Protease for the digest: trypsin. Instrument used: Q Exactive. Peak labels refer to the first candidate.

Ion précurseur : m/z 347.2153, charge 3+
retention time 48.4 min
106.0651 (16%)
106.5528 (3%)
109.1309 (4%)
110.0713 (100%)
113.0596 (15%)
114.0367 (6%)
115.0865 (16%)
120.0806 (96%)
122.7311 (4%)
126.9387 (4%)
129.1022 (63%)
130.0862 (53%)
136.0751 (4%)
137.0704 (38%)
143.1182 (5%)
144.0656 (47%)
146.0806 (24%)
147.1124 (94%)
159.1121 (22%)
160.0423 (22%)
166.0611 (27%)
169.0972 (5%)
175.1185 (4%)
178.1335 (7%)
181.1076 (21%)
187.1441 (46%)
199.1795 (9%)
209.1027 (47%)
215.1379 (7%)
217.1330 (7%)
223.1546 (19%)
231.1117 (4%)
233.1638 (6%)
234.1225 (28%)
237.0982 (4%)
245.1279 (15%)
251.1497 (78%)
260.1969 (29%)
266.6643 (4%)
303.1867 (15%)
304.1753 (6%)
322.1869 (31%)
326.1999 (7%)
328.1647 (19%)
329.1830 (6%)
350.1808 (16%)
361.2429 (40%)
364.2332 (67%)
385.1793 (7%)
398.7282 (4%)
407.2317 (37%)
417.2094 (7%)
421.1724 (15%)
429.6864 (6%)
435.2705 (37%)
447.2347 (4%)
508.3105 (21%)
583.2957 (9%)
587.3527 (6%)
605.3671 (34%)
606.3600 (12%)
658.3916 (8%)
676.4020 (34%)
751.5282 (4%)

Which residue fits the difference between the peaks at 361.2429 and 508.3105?
The spacing comes out at 147.0676. That corresponds to phenylalanine (F), residue mass 147.0684.

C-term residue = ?
K, that is, lysine.

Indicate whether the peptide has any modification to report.
No, nothing to report.

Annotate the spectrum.
147.11 [y1 +K], 260.20 [y2 +L], 361.24 [y3 +T], 508.31 [y4 +F], 605.37 [y5 +P], 303.19 [y5(2+)], 676.40 [y6 +A], 407.23 [y7(2+) +H], 364.23 [b3 +LLH], 435.27 [b4 +A], 266.66 [b5(2+) +P], 129.10 [y1-H2O], 130.09 [y1-NH3], 587.35 [y5-H2O], 658.39 [y6-H2O], 199.18 [a2], 169.10 [internal AP], 181.11 [internal HA-CO], 187.14 [internal TL-CO], 209.10 [internal HA], 215.14 [internal TL], 217.13 [internal PF-CO], 223.15 [internal LH-CO], 245.13 [internal PF], 251.15 [internal LH], 322.19 [internal LHA], 417.21 [internal APFT], 110.07 [imm. H], 120.08 [imm. F]

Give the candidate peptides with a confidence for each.
LLHAPFTLK - near certain

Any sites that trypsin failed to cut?
No.